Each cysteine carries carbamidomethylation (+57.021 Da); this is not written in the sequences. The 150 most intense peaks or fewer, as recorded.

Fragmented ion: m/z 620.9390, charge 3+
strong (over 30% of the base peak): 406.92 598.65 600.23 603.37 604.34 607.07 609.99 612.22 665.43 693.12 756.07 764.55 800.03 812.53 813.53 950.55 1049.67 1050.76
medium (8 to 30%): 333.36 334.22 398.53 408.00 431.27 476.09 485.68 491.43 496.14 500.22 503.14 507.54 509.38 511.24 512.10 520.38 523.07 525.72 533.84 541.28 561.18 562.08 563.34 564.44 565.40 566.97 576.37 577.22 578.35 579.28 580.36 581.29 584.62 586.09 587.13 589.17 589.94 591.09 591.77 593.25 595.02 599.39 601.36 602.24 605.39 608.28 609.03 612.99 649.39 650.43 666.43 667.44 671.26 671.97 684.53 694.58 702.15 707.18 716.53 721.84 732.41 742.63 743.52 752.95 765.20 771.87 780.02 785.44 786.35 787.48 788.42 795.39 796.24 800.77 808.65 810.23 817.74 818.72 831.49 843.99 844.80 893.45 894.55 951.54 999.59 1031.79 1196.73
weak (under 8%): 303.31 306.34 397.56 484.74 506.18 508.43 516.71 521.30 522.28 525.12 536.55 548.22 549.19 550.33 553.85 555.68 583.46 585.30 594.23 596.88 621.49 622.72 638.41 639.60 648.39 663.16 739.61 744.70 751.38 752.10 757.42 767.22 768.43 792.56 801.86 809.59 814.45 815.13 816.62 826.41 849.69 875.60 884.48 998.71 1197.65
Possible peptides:
1. FWWEN(+0.98)EGVFSM(+15.99)QQR, 90%
Mods: deamidation on N5 and oxidation on M11
Molecular formula: C85H113N21O25S
Calculated monoisotopic mass: 1859.7937 Da
Error: +0.8 ppm
Share of listed intensity explained: 32%
Backbone bonds with an ion: 11 of 13
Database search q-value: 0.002
Fragment assignments: 303.31 (y2) | 431.27 (y3) | 578.35 (y4) | 665.43 (y5) | 812.53 (y6) | 406.92 (y6++) | 607.07 (y10++) | 334.22 (b2) | 520.38 (b3) | 649.39 (b4) | 893.45 (b6) | 950.55 (b7) | 1049.67 (b8) | 1196.73 (b9) | 780.02 (b12++) | 843.99 (b13++) | 648.39 (y5-NH3) | 306.34 (a2) | 476.09 (b7++ or y8-H2O++) | 764.55 (y12++ or b5) | 521.30 (b3 isotope) | 579.28 (y4 isotope) | 666.43 (y5 isotope) | 813.53 (y6 isotope) | 894.55 (b6 isotope) | 951.54 (b7 isotope) | 1050.76 (b8 isotope) | 1197.65 (b9 isotope)

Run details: The origin of the sample is Homo sapiens. Sample conditions: material: ancient dental calculus; protein fraction: soluble. The proteins underwent trypsin digestion. Fragment masses are of low resolution, good to about 0.5 m/z.